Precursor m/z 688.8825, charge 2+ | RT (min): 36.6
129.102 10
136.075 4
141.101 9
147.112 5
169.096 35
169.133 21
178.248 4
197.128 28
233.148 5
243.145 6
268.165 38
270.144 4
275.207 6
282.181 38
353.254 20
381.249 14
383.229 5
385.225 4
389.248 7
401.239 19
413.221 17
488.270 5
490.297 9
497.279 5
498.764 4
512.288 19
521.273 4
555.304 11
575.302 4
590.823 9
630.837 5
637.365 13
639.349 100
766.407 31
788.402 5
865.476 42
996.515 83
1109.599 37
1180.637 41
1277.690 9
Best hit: VPAIMVEFTNKK - 0.99
Modifications: none
Molecular formula: C63H105N15O17S
Explained intensity: 91%
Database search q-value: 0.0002
Precursor neutral mass: 1375.750 Da
Termini: one end was not made by the enzyme
Peak labels: 147.112 y1 | 275.207 y2 | 389.248 y3 | 490.297 y4 | 637.365 y5 | 766.407 y6 | 865.476 y7 | 996.515 y8 | 498.764 y8(2+) | 1109.599 y9 | 555.304 y9(2+) | 1180.637 y10 | 590.823 y10(2+) | 1277.690 y11 | 639.349 y11(2+) | 197.128 b2 | 268.165 b3 | 381.249 b4 | 512.288 b5 | 129.102 y1-H2O | 630.837 y11-NH3(2+) | 169.133 a2 | 353.254 a4 | 141.101 internal-PA-CO | 169.096 internal-PA | 243.145 internal-NK | 282.181 internal-PAI | 413.221 internal-PAIM

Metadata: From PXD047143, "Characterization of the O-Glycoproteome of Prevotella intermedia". Source species: Prevotella intermedia ATCC 25611 = DSM 20706. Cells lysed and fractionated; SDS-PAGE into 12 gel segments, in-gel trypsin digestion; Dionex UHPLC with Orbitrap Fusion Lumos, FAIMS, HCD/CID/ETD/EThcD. Experimental condition: strain: ATCC 25611. Enzyme used for proteolysis: trypsin. The measurements were made on Orbitrap Fusion Lumos.